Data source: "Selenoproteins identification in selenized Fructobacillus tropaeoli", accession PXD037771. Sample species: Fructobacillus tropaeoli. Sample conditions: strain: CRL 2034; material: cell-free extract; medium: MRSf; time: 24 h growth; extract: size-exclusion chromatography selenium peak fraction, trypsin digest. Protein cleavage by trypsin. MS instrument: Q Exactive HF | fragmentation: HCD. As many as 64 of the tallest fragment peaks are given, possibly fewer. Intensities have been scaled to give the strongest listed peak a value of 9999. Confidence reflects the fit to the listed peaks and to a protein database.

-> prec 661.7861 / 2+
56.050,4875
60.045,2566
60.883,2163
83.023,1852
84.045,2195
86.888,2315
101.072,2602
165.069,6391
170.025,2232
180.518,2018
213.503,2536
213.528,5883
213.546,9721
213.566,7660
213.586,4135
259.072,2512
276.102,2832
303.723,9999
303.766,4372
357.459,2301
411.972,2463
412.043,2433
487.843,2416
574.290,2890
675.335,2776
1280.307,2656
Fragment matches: y5 574.290; y6 675.335; b2 276.102; b2-NH3 259.072; immonium E-H2O 84.045; immonium Q 101.072
Likeliest peptide: M[Oxidation]QEDQTGDQVR (good)
Chemical formula: C50H83N17O23S
Monoisotopic mass: 1321.5568 Da
Error: +0.6 ppm
Cleavages seen: 3 of 10
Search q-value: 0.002
Precursor neutral mass: 1321.558 Da
Order not fixed by the main ion series: M1-Q2, E3-Q5, G7-R11